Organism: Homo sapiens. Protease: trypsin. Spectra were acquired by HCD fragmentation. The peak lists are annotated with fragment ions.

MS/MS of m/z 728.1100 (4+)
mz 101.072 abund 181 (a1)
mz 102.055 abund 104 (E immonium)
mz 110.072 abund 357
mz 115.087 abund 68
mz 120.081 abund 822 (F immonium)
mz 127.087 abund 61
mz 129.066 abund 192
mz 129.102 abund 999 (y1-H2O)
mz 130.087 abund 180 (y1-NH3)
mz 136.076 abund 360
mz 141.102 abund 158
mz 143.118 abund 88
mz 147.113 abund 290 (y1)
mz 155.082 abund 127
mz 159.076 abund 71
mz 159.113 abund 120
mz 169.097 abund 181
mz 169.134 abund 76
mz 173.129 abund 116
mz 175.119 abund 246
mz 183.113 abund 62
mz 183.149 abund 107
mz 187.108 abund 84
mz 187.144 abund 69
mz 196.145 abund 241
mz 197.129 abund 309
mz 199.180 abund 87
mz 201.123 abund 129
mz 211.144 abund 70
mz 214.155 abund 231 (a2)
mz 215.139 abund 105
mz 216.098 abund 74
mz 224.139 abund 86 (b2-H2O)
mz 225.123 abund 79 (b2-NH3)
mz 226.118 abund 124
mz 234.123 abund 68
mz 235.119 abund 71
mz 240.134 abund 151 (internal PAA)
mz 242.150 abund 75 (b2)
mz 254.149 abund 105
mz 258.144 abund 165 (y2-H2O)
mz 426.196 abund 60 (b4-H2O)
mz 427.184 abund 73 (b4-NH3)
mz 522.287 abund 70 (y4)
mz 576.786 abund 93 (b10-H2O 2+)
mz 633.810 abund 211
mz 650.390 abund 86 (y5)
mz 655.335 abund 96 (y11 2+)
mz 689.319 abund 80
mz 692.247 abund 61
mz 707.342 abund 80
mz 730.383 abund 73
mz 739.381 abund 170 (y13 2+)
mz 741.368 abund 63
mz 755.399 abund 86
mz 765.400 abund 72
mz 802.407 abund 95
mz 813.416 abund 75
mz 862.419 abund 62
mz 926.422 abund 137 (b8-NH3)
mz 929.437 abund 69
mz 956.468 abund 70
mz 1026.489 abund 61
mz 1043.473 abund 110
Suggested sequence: QISDVERDVQN(+0.98)FPAATDEKDKFVEK, weak / QISDVERDVQ(+0.98)NFPAATDEKDKFVEK, very weak
Source protein: Protein diaphanous homolog 1 (DIAPH1, O60610)
Protein positions: 1065-1089
Taxon: Homo sapiens